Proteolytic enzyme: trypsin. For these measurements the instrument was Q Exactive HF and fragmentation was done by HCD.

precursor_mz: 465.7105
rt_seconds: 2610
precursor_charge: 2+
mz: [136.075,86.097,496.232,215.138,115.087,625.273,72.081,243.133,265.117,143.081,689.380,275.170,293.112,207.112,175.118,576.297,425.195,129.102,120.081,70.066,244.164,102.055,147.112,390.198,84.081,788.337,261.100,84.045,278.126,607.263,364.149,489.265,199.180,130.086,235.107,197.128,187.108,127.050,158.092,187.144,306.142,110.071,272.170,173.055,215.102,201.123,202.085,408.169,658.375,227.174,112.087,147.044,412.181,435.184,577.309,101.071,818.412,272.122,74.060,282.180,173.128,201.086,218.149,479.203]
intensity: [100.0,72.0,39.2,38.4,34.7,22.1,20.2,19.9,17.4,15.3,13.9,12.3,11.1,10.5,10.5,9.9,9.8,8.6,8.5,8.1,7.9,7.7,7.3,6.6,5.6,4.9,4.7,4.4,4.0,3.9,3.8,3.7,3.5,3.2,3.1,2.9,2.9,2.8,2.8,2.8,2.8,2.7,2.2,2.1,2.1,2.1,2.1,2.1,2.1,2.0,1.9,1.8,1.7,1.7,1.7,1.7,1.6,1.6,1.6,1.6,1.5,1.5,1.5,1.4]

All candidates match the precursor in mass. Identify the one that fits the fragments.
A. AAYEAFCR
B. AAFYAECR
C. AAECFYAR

Answer: A
Matches among the b and y ions: 9 for A, 4 for B and 4 for C.

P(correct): 99%
Fragment matches: 84.045: imm E-18; 102.055: imm E; 112.087: imm R-17; 115.087: a2; 120.081: imm F; 136.075: imm Y; 143.081: b2; 158.092: y1-17; 175.118: y1; 201.086: EA internal; 207.112: AY-28 internal; 235.107: AY internal; 261.100: y2-17; 265.117: YE-28 internal; 278.126: y2; 293.112: YE internal; 306.142: b3; 364.149: AYE internal; 408.169: y3-17; 425.195: y3; 435.184: b4; 479.203: y4-17; 496.232: y4; 607.263: y5-18; 625.273: y5; 788.337: y6
Further peaks fit a co-eluting peptide: LELSVDGAK (2+, m/z 466.26): 147.112: y1; 218.149: y2; 243.133: b2; 275.170: y3; 390.198: y4; 489.265: y5; 576.297: y6; 689.380: y7